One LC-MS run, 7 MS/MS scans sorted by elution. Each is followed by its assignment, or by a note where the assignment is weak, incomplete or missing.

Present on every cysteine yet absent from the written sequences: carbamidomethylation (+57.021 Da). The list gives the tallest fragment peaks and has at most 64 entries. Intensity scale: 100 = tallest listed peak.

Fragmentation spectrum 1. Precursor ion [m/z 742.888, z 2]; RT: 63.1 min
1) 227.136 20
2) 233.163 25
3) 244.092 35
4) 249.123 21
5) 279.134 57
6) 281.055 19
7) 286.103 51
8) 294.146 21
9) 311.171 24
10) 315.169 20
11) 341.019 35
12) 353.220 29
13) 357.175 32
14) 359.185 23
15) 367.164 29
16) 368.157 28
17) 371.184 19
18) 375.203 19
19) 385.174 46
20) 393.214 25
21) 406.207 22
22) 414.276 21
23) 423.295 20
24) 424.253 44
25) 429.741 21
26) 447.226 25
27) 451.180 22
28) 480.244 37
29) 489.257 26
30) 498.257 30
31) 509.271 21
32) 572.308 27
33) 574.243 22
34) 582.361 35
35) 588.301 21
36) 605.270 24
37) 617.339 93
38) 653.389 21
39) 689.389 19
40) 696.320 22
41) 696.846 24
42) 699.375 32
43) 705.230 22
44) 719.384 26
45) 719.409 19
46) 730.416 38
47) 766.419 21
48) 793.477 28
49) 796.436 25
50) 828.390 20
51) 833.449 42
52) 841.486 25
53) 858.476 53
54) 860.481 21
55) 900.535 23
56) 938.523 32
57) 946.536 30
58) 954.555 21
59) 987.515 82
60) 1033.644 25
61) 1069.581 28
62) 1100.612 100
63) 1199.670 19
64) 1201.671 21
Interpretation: [Acetyl]-DQVLEQLGLGASGR (highly likely)
Theoretical neutral mass: 1483.7631 Da; Matched intensity: 34%; Backbone bonds with an ion: 7 of 13; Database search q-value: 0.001
Peak labels:
1) 227.136 20 ?
2) 233.163 25 ?
3) 244.092 35 ?
4) 249.123 21 ?
5) 279.134 57 ?
6) 281.055 19 ?
7) 286.103 51 b2
8) 294.146 21 ?
9) 311.171 24 ?
10) 315.169 20 ?
11) 341.019 35 ?
12) 353.220 29 ?
13) 357.175 32 a3
14) 359.185 23 ?
15) 367.164 29 b3-H2O
16) 368.157 28 ?
17) 371.184 19 ?
18) 375.203 19 ?
19) 385.174 46 b3
20) 393.214 25 ?
21) 406.207 22 ?
22) 414.276 21 ?
23) 423.295 20 ?
24) 424.253 44 ?
25) 429.741 21 y9(2+)
26) 447.226 25 y5
27) 451.180 22 ?
28) 480.244 37 b4-H2O
29) 489.257 26 ?
30) 498.257 30 b4
31) 509.271 21 ?
32) 572.308 27 ?
33) 574.243 22 ?
34) 582.361 35 ?
35) 588.301 21 ?
36) 605.270 24 ?
37) 617.339 93 y7
38) 653.389 21 ?
39) 689.389 19 ?
40) 696.320 22 ?
41) 696.846 24 ?
42) 699.375 32 ?
43) 705.230 22 ?
44) 719.384 26 ?
45) 719.409 19 ?
46) 730.416 38 y8
47) 766.419 21 ?
48) 793.477 28 ?
49) 796.436 25 ?
50) 828.390 20 ?
51) 833.449 42 ?
52) 841.486 25 ?
53) 858.476 53 y9
54) 860.481 21 ?
55) 900.535 23 ?
56) 938.523 32 ?
57) 946.536 30 ?
58) 954.555 21 ?
59) 987.515 82 y10
60) 1033.644 25 ?
61) 1069.581 28 ?
62) 1100.612 100 y11
63) 1199.670 19 y12
64) 1201.671 21 ?

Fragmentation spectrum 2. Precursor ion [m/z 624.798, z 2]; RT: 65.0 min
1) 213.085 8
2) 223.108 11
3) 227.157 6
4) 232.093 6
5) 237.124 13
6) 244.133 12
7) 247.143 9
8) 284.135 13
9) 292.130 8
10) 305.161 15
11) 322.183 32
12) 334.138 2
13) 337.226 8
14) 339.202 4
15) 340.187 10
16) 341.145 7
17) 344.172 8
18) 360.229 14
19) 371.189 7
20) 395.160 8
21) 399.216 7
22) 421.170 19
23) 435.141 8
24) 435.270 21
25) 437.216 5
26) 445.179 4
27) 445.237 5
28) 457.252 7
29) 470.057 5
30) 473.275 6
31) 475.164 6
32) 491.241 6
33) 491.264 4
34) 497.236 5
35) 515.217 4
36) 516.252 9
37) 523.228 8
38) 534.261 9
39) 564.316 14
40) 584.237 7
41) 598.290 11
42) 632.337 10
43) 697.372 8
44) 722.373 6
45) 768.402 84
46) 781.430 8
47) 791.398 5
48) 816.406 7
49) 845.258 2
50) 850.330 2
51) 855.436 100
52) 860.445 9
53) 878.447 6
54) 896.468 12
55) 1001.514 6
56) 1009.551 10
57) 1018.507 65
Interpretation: DFASYTEFLR (more likely than not)
Peak labels:
1) 213.085 8 ?
2) 223.108 11 ?
3) 227.157 6 ?
4) 232.093 6 ?
5) 237.124 13 ?
6) 244.133 12 ?
7) 247.143 9 ?
8) 284.135 13 ?
9) 292.130 8 ?
10) 305.161 15 ?
11) 322.183 32 ?
12) 334.138 2 b3
13) 337.226 8 ?
14) 339.202 4 ?
15) 340.187 10 ?
16) 341.145 7 ?
17) 344.172 8 ?
18) 360.229 14 ?
19) 371.189 7 ?
20) 395.160 8 ?
21) 399.216 7 ?
22) 421.170 19 b4
23) 435.141 8 ?
24) 435.270 21 y3
25) 437.216 5 ?
26) 445.179 4 ?
27) 445.237 5 ?
28) 457.252 7 ?
29) 470.057 5 ?
30) 473.275 6 ?
31) 475.164 6 ?
32) 491.241 6 ?
33) 491.264 4 ?
34) 497.236 5 ?
35) 515.217 4 ?
36) 516.252 9 ?
37) 523.228 8 ?
38) 534.261 9 ?
39) 564.316 14 y4
40) 584.237 7 b5
41) 598.290 11 ?
42) 632.337 10 ?
43) 697.372 8 ?
44) 722.373 6 ?
45) 768.402 84 ?
46) 781.430 8 ?
47) 791.398 5 ?
48) 816.406 7 ?
49) 845.258 2 ?
50) 850.330 2 ?
51) 855.436 100 ?
52) 860.445 9 ?
53) 878.447 6 ?
54) 896.468 12 ?
55) 1001.514 6 ?
56) 1009.551 10 ?
57) 1018.507 65 ?

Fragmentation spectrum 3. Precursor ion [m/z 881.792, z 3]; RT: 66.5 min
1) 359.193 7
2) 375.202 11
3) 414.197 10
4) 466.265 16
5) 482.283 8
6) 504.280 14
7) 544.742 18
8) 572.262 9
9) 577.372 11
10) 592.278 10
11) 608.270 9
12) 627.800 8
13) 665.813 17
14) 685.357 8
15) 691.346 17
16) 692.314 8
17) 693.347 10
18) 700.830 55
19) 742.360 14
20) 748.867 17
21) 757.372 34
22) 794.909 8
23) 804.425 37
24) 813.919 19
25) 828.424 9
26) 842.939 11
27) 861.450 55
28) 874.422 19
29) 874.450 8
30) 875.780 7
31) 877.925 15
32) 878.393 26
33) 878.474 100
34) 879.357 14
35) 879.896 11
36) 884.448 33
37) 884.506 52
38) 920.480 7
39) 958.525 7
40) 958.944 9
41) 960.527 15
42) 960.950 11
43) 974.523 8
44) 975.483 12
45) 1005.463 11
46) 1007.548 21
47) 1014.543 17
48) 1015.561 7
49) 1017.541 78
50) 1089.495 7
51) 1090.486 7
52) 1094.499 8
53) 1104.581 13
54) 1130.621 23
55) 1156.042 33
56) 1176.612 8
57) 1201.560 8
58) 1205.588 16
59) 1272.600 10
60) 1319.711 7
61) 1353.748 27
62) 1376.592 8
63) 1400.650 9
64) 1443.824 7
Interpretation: YFHSNDNPIIAGALLGVGIVN[Deamidated]CGIK (highly likely)
Theoretical neutral mass: 2642.3527 Da; Matched intensity: 39%; Backbone bonds with an ion: 11 of 24; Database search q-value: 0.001; Protein match: 26S proteasome non-ATPase regulatory subunit 2 homolog A (RPN1A, Q9SIV2); Position in protein: 437-461; Protein's organism: Arabidopsis thaliana
Peak labels:
1) 359.193 7 ?
2) 375.202 11 ?
3) 414.197 10 ?
4) 466.265 16 ?
5) 482.283 8 ?
6) 504.280 14 ?
7) 544.742 18 b9(2+)
8) 572.262 9 ?
9) 577.372 11 ?
10) 592.278 10 y5
11) 608.270 9 ?
12) 627.800 8 b11-H2O(2+)
13) 665.813 17 ?
14) 685.357 8 ?
15) 691.346 17 y6
16) 692.314 8 b13-NH3(2+)
17) 693.347 10 ?
18) 700.830 55 b13(2+)
19) 742.360 14 ?
20) 748.867 17 b14-NH3(2+)
21) 757.372 34 b14(2+)
22) 794.909 8 ?
23) 804.425 37 y7
24) 813.919 19 b15(2+)
25) 828.424 9 ?
26) 842.939 11 ?
27) 861.450 55 y8
28) 874.422 19 ?
29) 874.450 8 ?
30) 875.780 7 precursor-H2O(3+)
31) 877.925 15 ?
32) 878.393 26 ?
33) 878.474 100 ?
34) 879.357 14 ?
35) 879.896 11 ?
36) 884.448 33 ?
37) 884.506 52 ?
38) 920.480 7 b18(2+)
39) 958.525 7 ?
40) 958.944 9 ?
41) 960.527 15 y9
42) 960.950 11 ?
43) 974.523 8 ?
44) 975.483 12 ?
45) 1005.463 11 ?
46) 1007.548 21 ?
47) 1014.543 17 ?
48) 1015.561 7 ?
49) 1017.541 78 y10
50) 1089.495 7 ?
51) 1090.486 7 ?
52) 1094.499 8 ?
53) 1104.581 13 ?
54) 1130.621 23 y11
55) 1156.042 33 ?
56) 1176.612 8 ?
57) 1201.560 8 b10
58) 1205.588 16 ?
59) 1272.600 10 b11
60) 1319.711 7 ?
61) 1353.748 27 ?
62) 1376.592 8 ?
63) 1400.650 9 b13
64) 1443.824 7 ?

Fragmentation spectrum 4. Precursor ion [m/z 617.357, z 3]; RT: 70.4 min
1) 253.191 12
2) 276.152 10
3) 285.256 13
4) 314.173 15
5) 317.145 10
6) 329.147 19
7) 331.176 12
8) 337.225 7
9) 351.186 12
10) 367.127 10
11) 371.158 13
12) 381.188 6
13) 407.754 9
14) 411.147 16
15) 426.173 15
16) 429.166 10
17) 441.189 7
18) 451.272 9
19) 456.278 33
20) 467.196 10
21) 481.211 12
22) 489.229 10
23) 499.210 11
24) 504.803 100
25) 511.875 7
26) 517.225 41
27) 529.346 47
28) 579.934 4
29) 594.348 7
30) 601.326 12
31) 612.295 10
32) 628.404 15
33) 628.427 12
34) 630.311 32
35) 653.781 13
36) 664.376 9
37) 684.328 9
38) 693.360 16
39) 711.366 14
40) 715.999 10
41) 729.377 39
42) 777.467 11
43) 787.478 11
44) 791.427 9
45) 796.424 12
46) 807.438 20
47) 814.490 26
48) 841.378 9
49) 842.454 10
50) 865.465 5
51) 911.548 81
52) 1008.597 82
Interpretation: STQEAIVLPPWVALAVR (almost certain)
Theoretical neutral mass: 1849.0462 Da; Matched intensity: 64%; Backbone bonds with an ion: 9 of 16; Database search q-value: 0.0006
Peak labels:
1) 253.191 12 ?
2) 276.152 10 ?
3) 285.256 13 ?
4) 314.173 15 internal-EAI
5) 317.145 10 b3
6) 329.147 19 internal-QEA
7) 331.176 12 ?
8) 337.225 7 ?
9) 351.186 12 ?
10) 367.127 10 ?
11) 371.158 13 ?
12) 381.188 6 ?
13) 407.754 9 y7(2+)
14) 411.147 16 ?
15) 426.173 15 ?
16) 429.166 10 b4-NH3
17) 441.189 7 ?
18) 451.272 9 ?
19) 456.278 33 y8(2+)
20) 467.196 10 ?
21) 481.211 12 ?
22) 489.229 10 a5
23) 499.210 11 b5-H2O
24) 504.803 100 y9(2+)
25) 511.875 7 ?
26) 517.225 41 b5
27) 529.346 47 y5
28) 579.934 4 ?
29) 594.348 7 ?
30) 601.326 12 ?
31) 612.295 10 b6-H2O
32) 628.404 15 y6
33) 628.427 12 ?
34) 630.311 32 b6
35) 653.781 13 ?
36) 664.376 9 ?
37) 684.328 9 ?
38) 693.360 16 ?
39) 711.366 14 b7-H2O
40) 715.999 10 ?
41) 729.377 39 b7
42) 777.467 11 ?
43) 787.478 11 ?
44) 791.427 9 ?
45) 796.424 12 ?
46) 807.438 20 ?
47) 814.490 26 y7
48) 841.378 9 ?
49) 842.454 10 b8
50) 865.465 5 ?
51) 911.548 81 y8
52) 1008.597 82 y9

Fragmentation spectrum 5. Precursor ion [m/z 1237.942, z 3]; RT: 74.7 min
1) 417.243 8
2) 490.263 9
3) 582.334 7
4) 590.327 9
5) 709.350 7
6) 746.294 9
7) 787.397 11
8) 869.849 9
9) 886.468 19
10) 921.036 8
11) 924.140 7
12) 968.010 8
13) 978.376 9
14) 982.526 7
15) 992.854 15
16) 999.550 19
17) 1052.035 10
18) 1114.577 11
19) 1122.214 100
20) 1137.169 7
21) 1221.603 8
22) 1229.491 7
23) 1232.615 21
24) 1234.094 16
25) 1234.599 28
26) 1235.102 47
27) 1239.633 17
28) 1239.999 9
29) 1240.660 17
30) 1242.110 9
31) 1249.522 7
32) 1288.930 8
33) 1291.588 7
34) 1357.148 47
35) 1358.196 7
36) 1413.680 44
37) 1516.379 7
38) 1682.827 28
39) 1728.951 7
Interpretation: AYIPVDQVIN[Deamidated]GEEVDQWVEILDNDRNPIQGGSK (about even)
Peak labels:
1) 417.243 8 ?
2) 490.263 9 ?
3) 582.334 7 ?
4) 590.327 9 ?
5) 709.350 7 ?
6) 746.294 9 ?
7) 787.397 11 b7
8) 869.849 9 ?
9) 886.468 19 b8
10) 921.036 8 ?
11) 924.140 7 ?
12) 968.010 8 ?
13) 978.376 9 ?
14) 982.526 7 b9-NH3
15) 992.854 15 ?
16) 999.550 19 b9
17) 1052.035 10 ?
18) 1114.577 11 b10
19) 1122.214 100 y30(3+)
20) 1137.169 7 ?
21) 1221.603 8 ?
22) 1229.491 7 ?
23) 1232.615 21 ?
24) 1234.094 16 ?
25) 1234.599 28 ?
26) 1235.102 47 ?
27) 1239.633 17 ?
28) 1239.999 9 ?
29) 1240.660 17 ?
30) 1242.110 9 ?
31) 1249.522 7 ?
32) 1288.930 8 ?
33) 1291.588 7 ?
34) 1357.148 47 y24(2+)
35) 1358.196 7 ?
36) 1413.680 44 ?
37) 1516.379 7 ?
38) 1682.827 28 b29(2+)
39) 1728.951 7 ?

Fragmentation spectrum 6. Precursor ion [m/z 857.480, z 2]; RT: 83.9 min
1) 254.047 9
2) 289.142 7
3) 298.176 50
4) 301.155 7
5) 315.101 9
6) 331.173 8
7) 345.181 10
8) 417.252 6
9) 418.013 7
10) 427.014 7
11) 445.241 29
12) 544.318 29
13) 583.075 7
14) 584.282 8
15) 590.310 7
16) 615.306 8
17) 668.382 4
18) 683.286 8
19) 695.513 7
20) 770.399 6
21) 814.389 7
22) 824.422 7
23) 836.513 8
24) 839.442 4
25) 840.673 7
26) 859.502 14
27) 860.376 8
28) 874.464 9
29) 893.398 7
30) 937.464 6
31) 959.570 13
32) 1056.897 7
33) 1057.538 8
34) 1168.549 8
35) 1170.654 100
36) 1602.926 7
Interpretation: [Delta:H(2)C(2)]-SALFVPDVPFEVLVR (about even)
Peak labels:
1) 254.047 9 ?
2) 289.142 7 ?
3) 298.176 50 b3
4) 301.155 7 ?
5) 315.101 9 ?
6) 331.173 8 ?
7) 345.181 10 ?
8) 417.252 6 a4
9) 418.013 7 ?
10) 427.014 7 ?
11) 445.241 29 b4
12) 544.318 29 b5
13) 583.075 7 ?
14) 584.282 8 ?
15) 590.310 7 ?
16) 615.306 8 ?
17) 668.382 4 ?
18) 683.286 8 ?
19) 695.513 7 ?
20) 770.399 6 ?
21) 814.389 7 ?
22) 824.422 7 ?
23) 836.513 8 ?
24) 839.442 4 ?
25) 840.673 7 ?
26) 859.502 14 y7
27) 860.376 8 ?
28) 874.464 9 ?
29) 893.398 7 ?
30) 937.464 6 ?
31) 959.570 13 ?
32) 1056.897 7 ?
33) 1057.538 8 ?
34) 1168.549 8 ?
35) 1170.654 100 y10
36) 1602.926 7 ?

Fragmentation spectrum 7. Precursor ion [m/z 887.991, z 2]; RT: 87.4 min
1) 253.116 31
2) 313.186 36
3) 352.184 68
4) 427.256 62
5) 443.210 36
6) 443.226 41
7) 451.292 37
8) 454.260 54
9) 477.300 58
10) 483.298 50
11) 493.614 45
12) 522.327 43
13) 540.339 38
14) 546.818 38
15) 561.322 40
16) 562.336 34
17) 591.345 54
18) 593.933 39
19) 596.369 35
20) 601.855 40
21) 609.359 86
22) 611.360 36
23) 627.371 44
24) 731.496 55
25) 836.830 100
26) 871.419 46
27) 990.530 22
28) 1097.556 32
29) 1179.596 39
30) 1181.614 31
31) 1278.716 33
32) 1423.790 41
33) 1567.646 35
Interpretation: QAIGLLPENALVGFVSF (more likely than not)
Peak labels:
1) 253.116 31 y2
2) 313.186 36 b3
3) 352.184 68 y3
4) 427.256 62 ?
5) 443.210 36 ?
6) 443.226 41 ?
7) 451.292 37 ?
8) 454.260 54 ?
9) 477.300 58 ?
10) 483.298 50 b5
11) 493.614 45 ?
12) 522.327 43 ?
13) 540.339 38 ?
14) 546.818 38 ?
15) 561.322 40 ?
16) 562.336 34 ?
17) 591.345 54 ?
18) 593.933 39 ?
19) 596.369 35 b6
20) 601.855 40 ?
21) 609.359 86 ?
22) 611.360 36 ?
23) 627.371 44 ?
24) 731.496 55 ?
25) 836.830 100 ?
26) 871.419 46 ?
27) 990.530 22 b10-NH3
28) 1097.556 32 ?
29) 1179.596 39 y11
30) 1181.614 31 ?
31) 1278.716 33 ?
32) 1423.790 41 b14
33) 1567.646 35 ?

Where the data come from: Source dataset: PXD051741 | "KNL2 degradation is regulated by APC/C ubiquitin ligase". This one is from Arabidopsis thaliana. Conditions of this sample: extract: IgG bead affinity purification, in-gel tryptic digest. Enzyme: trypsin. Acquired on maXis.